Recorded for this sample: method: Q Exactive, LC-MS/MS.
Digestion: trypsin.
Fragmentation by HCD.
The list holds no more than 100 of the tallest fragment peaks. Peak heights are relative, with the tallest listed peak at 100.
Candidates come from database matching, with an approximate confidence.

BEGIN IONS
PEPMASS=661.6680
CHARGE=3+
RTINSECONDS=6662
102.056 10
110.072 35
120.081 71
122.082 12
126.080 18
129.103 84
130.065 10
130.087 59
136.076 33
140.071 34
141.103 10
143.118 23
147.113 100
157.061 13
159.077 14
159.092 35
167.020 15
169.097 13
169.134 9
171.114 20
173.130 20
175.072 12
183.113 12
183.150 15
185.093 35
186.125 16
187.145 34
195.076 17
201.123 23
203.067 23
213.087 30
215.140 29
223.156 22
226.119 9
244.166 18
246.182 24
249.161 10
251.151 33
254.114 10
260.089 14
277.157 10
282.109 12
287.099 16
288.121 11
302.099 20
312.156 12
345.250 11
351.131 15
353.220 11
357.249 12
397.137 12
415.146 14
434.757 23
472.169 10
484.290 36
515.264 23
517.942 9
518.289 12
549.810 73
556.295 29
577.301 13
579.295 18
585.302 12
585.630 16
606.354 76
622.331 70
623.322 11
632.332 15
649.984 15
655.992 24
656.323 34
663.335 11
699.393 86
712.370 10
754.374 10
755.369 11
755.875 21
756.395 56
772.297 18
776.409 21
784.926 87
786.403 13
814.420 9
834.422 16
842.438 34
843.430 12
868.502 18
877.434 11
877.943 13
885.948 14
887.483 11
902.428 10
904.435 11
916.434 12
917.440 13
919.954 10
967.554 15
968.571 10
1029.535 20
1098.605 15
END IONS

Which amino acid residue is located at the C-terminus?
It is lysine (K).

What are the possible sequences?
* (pyro)-QTSDGNWLMVHRTEVVK	high

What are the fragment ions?
102.056 is E immonium, 110.072 is H immonium, 129.103 is y1-18, 130.087 is y1-17, 147.113 is y1, 159.092 is W immonium, 173.130 is y3^2, 175.072 is int. SD-28, 185.093 is a2, 195.076 is b2-18, 203.067 is int. SD, 213.087 is b2, 246.182 is y2, 260.089 is int. SDG, 282.109 is b3-18, 287.099 is int. DGN, 345.250 is y3, 397.137 is b4-18, 415.146 is b4, 434.757 is y7^2, 472.169 is b5, 484.290 is y8^2, 549.810 is y9^2, 606.354 is y10^2, 655.992 is precursor-17^3, 656.323 is precursor-17^3 13C, 699.393 is y11^2, 772.297 is b7, 776.409 is y13-17^2, 784.926 is y13^2, 842.438 is y14^2, 868.502 is y7, 877.434 is y15-17^2, 877.943 is y15-17^2 13C, 885.948 is y15^2, 1098.605 is y9

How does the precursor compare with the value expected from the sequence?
+7.1 ppm, based on a calculated m/z of 661.6633.

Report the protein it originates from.
Copine-3 (CPNE3, O75131), residues 168 to 184.

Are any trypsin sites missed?
Cleavage was missed after R12, for a total of 1.